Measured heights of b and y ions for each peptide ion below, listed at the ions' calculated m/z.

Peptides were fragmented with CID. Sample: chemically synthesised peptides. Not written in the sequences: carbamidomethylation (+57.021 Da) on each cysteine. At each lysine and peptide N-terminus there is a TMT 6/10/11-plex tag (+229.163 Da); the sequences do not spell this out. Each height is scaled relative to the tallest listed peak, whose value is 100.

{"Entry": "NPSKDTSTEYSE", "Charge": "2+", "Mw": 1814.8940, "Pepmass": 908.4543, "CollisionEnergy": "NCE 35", "x": [344.213, 398.156, 441.266, 528.298, 551.319, 594.835, 645.359, 688.325, 709.880, 736.851, 791.412, 816.326, 834.928, 885.556, 1000.583, 1101.630, 1188.662, 1288.611, 1289.710, 1375.643, 1418.753, 1472.695], "i": [15.0, 1.0, 1.0, 2.0, 5.0, 9.0, 13.0, 6.0, 100.0, 4.0, 50.0, 4.0, 51.0, 12.0, 21.0, 3.0, 2.0, 2.0, 2.0, 1.0, 3.0, 24.0], "label": ["b1", "y3", "b2", "b3", "b6^2", "b7^2", "b8^2", "y10^2", "b9^2", "y11^2", "b10^2", "y7", "b11^2", "b4", "b5", "b6", "b7", "y9", "b8", "y10", "b9", "y11"]}

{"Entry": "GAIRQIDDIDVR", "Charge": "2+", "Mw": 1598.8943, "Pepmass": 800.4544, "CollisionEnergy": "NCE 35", "x": [274.187, 492.295, 502.298, 549.809, 617.325, 621.844, 627.414, 663.864, 713.399, 732.352, 755.473, 868.557, 973.495, 983.584, 1098.610, 1211.695, 1326.721, 1425.790], "i": [59.0, 2.0, 16.0, 3.0, 33.0, 2.0, 3.0, 9.0, 3.0, 3.0, 1.0, 1.0, 2.0, 57.0, 48.0, 2.0, 100.0, 4.0], "label": ["y2", "b7^2", "y4", "b8^2", "y5", "y10^2", "b4", "b10^2", "b11^2", "y6", "b5", "b6", "y8", "b7", "b8", "b9", "b10", "b11"]}

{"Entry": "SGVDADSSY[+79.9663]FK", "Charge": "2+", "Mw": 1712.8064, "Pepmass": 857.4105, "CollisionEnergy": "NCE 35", "x": [317.202, 374.224, 376.276, 473.292, 523.344, 588.319, 659.356, 699.313, 766.374, 774.383, 861.415, 940.438, 948.447, 1055.465, 1126.502, 1191.477, 1241.529, 1338.545, 1340.597, 1397.619], "i": [5.0, 7.0, 15.0, 12.0, 9.0, 96.0, 12.0, 1.0, 5.0, 100.0, 2.0, 95.0, 3.0, 10.0, 61.0, 2.0, 13.0, 8.0, 2.0, 4.0], "label": ["b1", "b2", "y1", "b3", "y2", "b4", "b5", "y10^2", "y3", "b6", "b7", "y5", "b8", "y6", "y7", "b9", "y8", "b10", "y9", "y10"]}

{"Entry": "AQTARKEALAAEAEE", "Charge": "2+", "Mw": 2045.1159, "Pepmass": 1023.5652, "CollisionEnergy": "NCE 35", "x": [429.266, 530.314, 601.351, 622.380, 657.898, 714.440, 723.393, 749.959, 757.452, 758.912, 785.477, 809.436, 849.999, 873.465, 885.517, 932.421, 950.039, 1114.710, 1243.752, 1289.679, 1314.789, 1427.873, 1445.780, 1498.911, 1516.817, 1569.948, 1617.865, 1745.923], "i": [2.0, 2.0, 2.0, 17.0, 15.0, 25.0, 1.0, 33.0, 3.0, 2.0, 40.0, 1.0, 100.0, 2.0, 43.0, 1.0, 44.0, 1.0, 6.0, 3.0, 3.0, 4.0, 1.0, 2.0, 2.0, 2.0, 1.0, 1.0], "label": ["b2", "b3", "b4", "b7^2", "b8^2", "b9^2", "y11^2", "b10^2", "b5", "y12^2", "b11^2", "y13^2", "b12^2", "y14^2", "b13^2", "y9", "b14^2", "b6", "b7", "y10", "b8", "b9", "y11", "b10", "y12", "b11", "y13", "y14"]}

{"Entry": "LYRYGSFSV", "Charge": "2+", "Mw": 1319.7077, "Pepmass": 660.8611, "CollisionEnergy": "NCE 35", "x": [205.118, 343.254, 352.187, 413.245, 439.219, 441.755, 485.271, 489.738, 496.240, 506.318, 558.806, 602.322, 815.405, 825.482, 882.503, 969.536, 978.468, 1116.604, 1203.636], "i": [8.0, 19.0, 3.0, 3.0, 2.0, 3.0, 22.0, 2.0, 7.0, 15.0, 40.0, 100.0, 7.0, 3.0, 4.0, 4.0, 42.0, 7.0, 2.0], "label": ["y2", "b1", "y3", "b4^2", "y4", "b5^2", "b6^2", "y8^2", "y5", "b2", "b7^2", "b8^2", "y7", "b4", "b5", "b6", "y8", "b7", "b8"]}

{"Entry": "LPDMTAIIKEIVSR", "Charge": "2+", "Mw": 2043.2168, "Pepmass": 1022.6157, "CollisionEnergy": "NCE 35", "x": [343.254, 361.219, 440.307, 474.303, 555.334, 593.890, 603.346, 629.408, 679.932, 686.374, 721.446, 745.452, 785.968, 787.422, 802.966, 842.510, 851.492, 858.459, 892.044, 935.560, 960.604, 971.543, 1073.688, 1084.627, 1186.772, 1257.809, 1358.857, 1441.885, 1489.897, 1570.928, 1604.924, 1684.012, 1701.977, 1783.080, 1870.112], "i": [37.0, 2.0, 3.0, 14.0, 52.0, 3.0, 7.0, 5.0, 3.0, 12.0, 3.0, 58.0, 13.0, 12.0, 5.0, 28.0, 70.0, 12.0, 33.0, 24.0, 22.0, 29.0, 17.0, 6.0, 11.0, 14.0, 9.0, 6.0, 59.0, 10.0, 5.0, 8.0, 100.0, 2.0, 6.0], "label": ["b1", "y3", "b2", "y4", "b3", "y8^2", "y5", "y9^2", "y10^2", "b4", "b9^2", "y11^2", "b10^2", "b5", "y12^2", "b11^2", "y13^2", "b6", "b12^2", "b13^2", "y6", "b7", "y7", "b8", "y8", "y9", "y10", "b9", "y11", "b10", "y12", "b11", "y13", "b12", "b13"]}

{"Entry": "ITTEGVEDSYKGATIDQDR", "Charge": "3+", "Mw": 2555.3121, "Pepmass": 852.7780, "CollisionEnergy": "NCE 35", "x": [343.254, 418.204, 444.302, 533.231, 545.350, 616.843, 646.315, 674.392, 698.375, 731.414, 741.891, 747.363, 799.405, 818.400, 830.482, 841.456, 863.926, 869.967, 875.422, 905.485, 913.460, 941.971, 956.009, 959.525, 1006.492, 1012.551, 1057.016, 1070.065, 1074.552, 1107.540, 1134.094, 1161.584, 1191.607, 1232.680, 1324.647, 1482.775], "i": [7.0, 29.0, 4.0, 4.0, 3.0, 3.0, 4.0, 13.0, 4.0, 7.0, 100.0, 3.0, 15.0, 3.0, 12.0, 7.0, 1.0, 7.0, 11.0, 12.0, 1.0, 14.0, 10.0, 9.0, 4.0, 6.0, 6.0, 91.0, 44.0, 28.0, 2.0, 3.0, 28.0, 2.0, 2.0, 2.0], "label": ["b1", "y3", "b2", "y4", "b3", "y9^2", "y5", "b4", "y10^2", "b5", "y11^2", "y6", "y12^2", "y7", "b6", "b11^2", "y13^2", "b12^2", "y8", "b13^2", "y14^2", "y15^2", "b14^2", "b7", "y16^2", "b15^2", "y17^2", "b16^2", "b8", "y18^2", "b17^2", "b9", "b18^2", "y9", "b10", "y11"]}

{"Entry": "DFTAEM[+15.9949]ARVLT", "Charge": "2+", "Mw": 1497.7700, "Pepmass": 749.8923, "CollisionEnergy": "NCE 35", "x": [345.197, 488.319, 492.266, 559.356, 584.287, 593.313, 633.821, 664.350, 690.363, 706.392, 793.393, 835.434, 906.471, 940.428, 1007.519, 1011.465, 1154.587], "i": [33.7, 3.1, 12.2, 5.1, 32.6, 21.4, 24.5, 15.3, 100.0, 16.3, 43.9, 4.1, 7.1, 6.1, 11.2, 5.1, 19.4], "label": ["b1", "y4", "b2", "y5", "b8^2", "b3", "b9^2", "b4", "b10^2", "y6", "b5", "y7", "y8", "b6", "y9", "b7", "y10"]}

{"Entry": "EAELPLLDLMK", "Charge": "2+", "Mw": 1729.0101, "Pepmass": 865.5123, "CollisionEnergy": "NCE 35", "x": [359.213, 376.276, 430.250, 507.316, 529.828, 559.292, 620.400, 672.377, 686.410, 735.427, 769.429, 848.511, 882.513, 961.595, 995.597, 1058.648, 1110.624, 1171.732, 1223.708, 1300.775, 1354.749, 1371.812], "i": [10.0, 15.0, 8.0, 6.0, 4.0, 63.0, 52.0, 54.0, 2.0, 17.0, 4.0, 15.0, 7.0, 3.0, 9.0, 100.0, 46.0, 24.0, 15.0, 9.0, 9.0, 16.0], "label": ["b1", "y1", "b2", "y2", "y7^2", "b3", "y3", "b4", "y10^2", "y4", "b5", "y5", "b6", "y6", "b7", "y7", "b8", "y8", "b9", "y9", "b10", "y10"]}

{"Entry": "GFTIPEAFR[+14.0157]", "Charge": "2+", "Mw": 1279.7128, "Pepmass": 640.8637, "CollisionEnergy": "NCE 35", "x": [189.135, 268.645, 287.192, 317.171, 336.203, 373.713, 407.240, 424.237, 434.260, 497.771, 535.308, 536.283, 633.336, 648.392, 745.445, 746.420, 847.467, 874.487, 945.524, 994.536, 1092.593], "i": [28.0, 2.0, 18.0, 2.0, 2.0, 4.0, 74.0, 4.0, 29.0, 10.0, 69.0, 22.0, 80.0, 81.0, 3.0, 24.0, 48.0, 65.0, 43.0, 21.0, 100.0], "label": ["y1", "y4^2", "b1", "y5^2", "y2", "y6^2", "y3", "y7^2", "b2", "y8^2", "b3", "y4", "y5", "b4", "b5", "y6", "y7", "b6", "b7", "y8", "b8"]}